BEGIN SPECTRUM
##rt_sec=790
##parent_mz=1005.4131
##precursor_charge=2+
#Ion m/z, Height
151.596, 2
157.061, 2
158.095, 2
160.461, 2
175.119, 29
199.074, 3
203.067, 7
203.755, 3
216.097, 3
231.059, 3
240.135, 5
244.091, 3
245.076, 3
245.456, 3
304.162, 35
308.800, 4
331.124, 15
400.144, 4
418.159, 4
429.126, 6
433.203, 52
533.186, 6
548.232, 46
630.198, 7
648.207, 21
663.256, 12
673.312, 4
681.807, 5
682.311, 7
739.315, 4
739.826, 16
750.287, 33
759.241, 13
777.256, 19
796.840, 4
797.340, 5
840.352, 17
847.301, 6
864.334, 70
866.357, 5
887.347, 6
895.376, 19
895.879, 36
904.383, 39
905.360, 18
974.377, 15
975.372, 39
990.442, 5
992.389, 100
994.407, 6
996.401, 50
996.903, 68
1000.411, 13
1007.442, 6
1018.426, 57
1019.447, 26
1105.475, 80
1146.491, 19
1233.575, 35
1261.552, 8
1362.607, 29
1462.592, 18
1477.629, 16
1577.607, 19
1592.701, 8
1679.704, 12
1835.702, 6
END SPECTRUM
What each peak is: y1-NH3 158.095; y1 175.119; b2 203.067; internal-QS 216.097; internal-DD 231.059; internal-DQ 244.091; internal-DE 245.076; y2 304.162; b3 331.124; b4-H2O 400.144; b4 418.159; y3 433.203; b5 533.186; y4 548.232; b6-H2O 630.198; b6 648.207; y5 663.256; y11++ 681.807; y11++ isotope 682.311; y12++ 739.315; y6 750.287; b7-H2O 759.241; b7 777.256; y13++ 796.840; y13++ isotope 797.340; y14++ 840.352; y7-NH3 847.301; y7 864.334; b8-H2O 887.347; y15-H2O++ 895.376; y15-NH3++ 895.879; y15++ 904.383; b8 905.360; y8-H2O 974.377; y8-NH3 975.372; a9 990.442; y8 992.389; precursor-H2O++ 996.401; precursor-NH3++ 996.903; b9-H2O 1000.411; b9 1018.426; y9 1105.475; b10 1146.491; y10 1233.575; y11 1362.607; b13 1462.592; y12 1477.629; b14 1577.607; y14 1679.704; b16 1835.702
Assignment: SDQSDDEKIQNSDDEER
Assignment confidence: near certain
PTMs: none
Elemental formula: C76H120N24O40
Precursor mass error: +1.1 ppm
Intensity explained: 91%
Bonds covered: 15 of 16
Residues whose order the peaks leave open: S1-D2

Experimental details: Sampled organism(s): Homo sapiens. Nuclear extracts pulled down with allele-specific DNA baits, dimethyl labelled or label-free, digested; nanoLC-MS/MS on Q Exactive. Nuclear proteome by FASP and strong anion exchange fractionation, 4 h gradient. The sample: strain: LoVo. The proteins underwent trypsin digestion. Fragmentation: HCD.